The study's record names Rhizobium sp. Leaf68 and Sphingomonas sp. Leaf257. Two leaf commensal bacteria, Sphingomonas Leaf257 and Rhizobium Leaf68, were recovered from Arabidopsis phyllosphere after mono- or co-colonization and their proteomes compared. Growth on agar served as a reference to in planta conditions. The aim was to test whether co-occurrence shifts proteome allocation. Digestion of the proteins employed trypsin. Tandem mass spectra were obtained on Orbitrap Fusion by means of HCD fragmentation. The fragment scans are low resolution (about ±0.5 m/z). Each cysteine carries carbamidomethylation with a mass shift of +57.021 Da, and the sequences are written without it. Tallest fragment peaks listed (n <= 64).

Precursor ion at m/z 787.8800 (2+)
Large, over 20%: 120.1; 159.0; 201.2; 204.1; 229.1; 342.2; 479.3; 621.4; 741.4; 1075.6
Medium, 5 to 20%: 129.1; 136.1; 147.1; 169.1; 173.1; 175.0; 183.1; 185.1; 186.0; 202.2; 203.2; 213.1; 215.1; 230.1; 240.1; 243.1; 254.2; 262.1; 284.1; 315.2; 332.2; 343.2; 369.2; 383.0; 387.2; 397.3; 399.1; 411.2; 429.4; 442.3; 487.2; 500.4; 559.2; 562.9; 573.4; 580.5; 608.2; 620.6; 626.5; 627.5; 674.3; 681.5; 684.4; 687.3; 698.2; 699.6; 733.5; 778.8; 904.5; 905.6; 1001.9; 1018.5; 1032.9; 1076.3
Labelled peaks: {"y1 +K": 147.1, "y2 +G": 204.1, "y3 +Q": 332.2, "y4 +F": 479.3, "y5 +F": 626.5, "y6 +D": 741.4, "y7 +Y": 904.5, "y8 +N": 1018.5, "y9 +G": 1075.6, "b2 +VE": 229.1, "b3 +L": 342.2, "b4 +S": 429.4, "b5 +A": 500.4, "y1-H2O": 129.1, "b4-H2O": 411.2, "a2": 201.2, "p-H2O^2+": 778.8, "immonium F": 120.1, "immonium Y": 136.1}
Putative IDs:
1. VELSAGNYDFFQGK (very high)
Molecular formula: C72H103N17O23
Calculated mass: 1573.7413 Da
Precursor mass error: +2.6 ppm
Bonds covered: 12 of 13
From protein: TonB-dependent receptor (N4G62_06605, A0ABU5LP39)
Position in protein: 185-198